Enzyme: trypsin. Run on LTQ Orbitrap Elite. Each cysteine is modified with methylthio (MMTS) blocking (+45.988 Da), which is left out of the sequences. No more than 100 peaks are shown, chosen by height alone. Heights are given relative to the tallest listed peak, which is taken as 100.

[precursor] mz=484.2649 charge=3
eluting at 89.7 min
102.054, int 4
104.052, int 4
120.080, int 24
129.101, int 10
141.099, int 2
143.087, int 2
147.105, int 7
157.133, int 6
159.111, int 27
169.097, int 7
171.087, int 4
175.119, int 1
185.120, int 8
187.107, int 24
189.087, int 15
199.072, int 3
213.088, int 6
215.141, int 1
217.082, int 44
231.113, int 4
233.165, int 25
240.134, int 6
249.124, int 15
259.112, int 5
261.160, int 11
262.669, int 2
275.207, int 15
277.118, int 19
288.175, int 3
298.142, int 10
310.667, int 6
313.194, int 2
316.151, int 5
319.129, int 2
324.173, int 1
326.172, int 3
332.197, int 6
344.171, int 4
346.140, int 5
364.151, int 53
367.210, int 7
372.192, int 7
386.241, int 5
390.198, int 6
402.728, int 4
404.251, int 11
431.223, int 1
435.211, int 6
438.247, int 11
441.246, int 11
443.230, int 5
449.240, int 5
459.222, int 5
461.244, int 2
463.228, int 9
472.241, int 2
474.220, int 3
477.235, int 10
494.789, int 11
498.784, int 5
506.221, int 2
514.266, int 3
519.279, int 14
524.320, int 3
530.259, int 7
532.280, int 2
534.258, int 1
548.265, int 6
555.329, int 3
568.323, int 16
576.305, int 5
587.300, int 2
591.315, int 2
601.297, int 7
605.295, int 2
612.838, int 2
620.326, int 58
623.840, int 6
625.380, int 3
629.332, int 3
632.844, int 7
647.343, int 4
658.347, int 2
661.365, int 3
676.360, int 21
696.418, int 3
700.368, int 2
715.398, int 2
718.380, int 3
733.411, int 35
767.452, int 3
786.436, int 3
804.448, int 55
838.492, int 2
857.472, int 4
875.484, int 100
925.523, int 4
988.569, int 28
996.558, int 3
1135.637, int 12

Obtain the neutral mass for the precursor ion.
1449.773 Da, from (m/z − 1.00728) × 3.

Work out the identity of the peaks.
102.054 -> E immonium, 120.080 -> F immonium, 129.101 -> y1-H2O, 159.111 -> a2, 169.097 -> b2-H2O, 187.107 -> b2, 189.087 -> internal SE-CO, 199.072 -> internal SE-H2O, 215.141 -> internal IT, 217.082 -> internal SE, 233.165 -> internal FI-CO, 249.124 -> internal EF-CO, 261.160 -> internal FI, 275.207 -> y2, 277.118 -> internal EF, 298.142 -> b3-H2O, 310.667 -> y5++, 316.151 -> b3, 332.197 -> internal FIA, 346.140 -> internal SEF-H2O, 364.151 -> internal SEF, 367.210 -> y6++, 386.241 -> y3-H2O, 402.728 -> y7++, 404.251 -> y3, 438.247 -> y8++, 474.220 -> internal TDEK, 477.235 -> internal SEFI, 494.789 -> y9++, 519.279 -> y4, 568.323 -> y10++, 576.305 -> b5, 620.326 -> y5, 623.840 -> y11-H2O++, 629.332 -> b6-H2O, 632.844 -> y11++, 647.343 -> b6, 676.360 -> y12++, 700.368 -> b7-H2O, 715.398 -> y6-H2O, 718.380 -> b7, 733.411 -> y6, 786.436 -> y7-H2O, 804.448 -> y7, 857.472 -> y8-H2O, 875.484 -> y8, 988.569 -> y9, 1135.637 -> y10

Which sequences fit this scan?
VSEFIAAITDEKK
Match confidence: confident, 99%
Other possibilities: none in contention

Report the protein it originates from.
F-BAR domain-containing protein (HPBE_LOCUS9834, A0A3P7ZEG5), residues 1439 to 1451.

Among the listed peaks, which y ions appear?
y2, y3, y4, y5, y6, y7, y8, y9, y10, y11 and y12.